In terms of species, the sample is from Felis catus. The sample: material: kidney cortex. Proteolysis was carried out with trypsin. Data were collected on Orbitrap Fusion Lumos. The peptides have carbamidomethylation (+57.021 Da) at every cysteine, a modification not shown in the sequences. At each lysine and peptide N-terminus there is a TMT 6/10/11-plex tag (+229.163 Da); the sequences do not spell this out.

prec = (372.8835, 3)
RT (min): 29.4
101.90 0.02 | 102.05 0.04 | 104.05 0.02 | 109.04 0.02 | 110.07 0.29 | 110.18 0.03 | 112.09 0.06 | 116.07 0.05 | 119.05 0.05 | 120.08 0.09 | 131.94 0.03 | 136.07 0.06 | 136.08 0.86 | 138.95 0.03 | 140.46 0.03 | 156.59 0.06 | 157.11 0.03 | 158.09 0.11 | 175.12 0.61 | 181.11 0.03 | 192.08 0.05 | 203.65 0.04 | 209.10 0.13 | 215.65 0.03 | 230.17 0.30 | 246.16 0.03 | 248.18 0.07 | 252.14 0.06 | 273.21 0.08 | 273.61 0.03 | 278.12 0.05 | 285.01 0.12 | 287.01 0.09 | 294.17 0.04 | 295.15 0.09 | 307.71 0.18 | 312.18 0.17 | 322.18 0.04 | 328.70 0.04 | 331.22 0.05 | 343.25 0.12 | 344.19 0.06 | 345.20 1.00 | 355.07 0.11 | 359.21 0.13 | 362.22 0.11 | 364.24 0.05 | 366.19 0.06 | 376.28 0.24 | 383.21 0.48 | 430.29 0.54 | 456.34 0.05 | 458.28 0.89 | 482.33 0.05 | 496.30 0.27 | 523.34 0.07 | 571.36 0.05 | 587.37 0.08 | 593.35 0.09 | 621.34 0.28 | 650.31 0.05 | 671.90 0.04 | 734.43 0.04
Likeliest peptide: DIYLAHR
Est. probability: 0.98
Modifications: only the fixed ones; Elemental formula: C48[13C]4H82N13[15N]O13; Theoretical neutral mass: 1115.6290 Da; Precursor error: -0.3 ppm; Bonds covered: 6 of 6; Taxon: Felis catus; Neutral mass: 1115.629 Da; Residues whose order the peaks leave open: none
What each peak is: 175.12 = y1; 312.18 = y2; 156.59 = y2++; 383.21 = y3; 496.30 = y4; 345.20 = b1; 458.28 = b2; 621.34 = b3; 734.43 = b4; 157.11 = y1-H2O; 158.09 = y1-NH3; 294.17 = y2-H2O; 295.15 = y2-NH3; 366.19 = y3-NH3; 430.29 = a2; 593.35 = a3; 181.11 = int(AH-CO); 209.10 = int(AH); 322.18 = int(LAH); 110.07 = H immonium; 112.09 = R-NH3 immonium; 136.08 = Y immonium; 230.17 = cleaved tag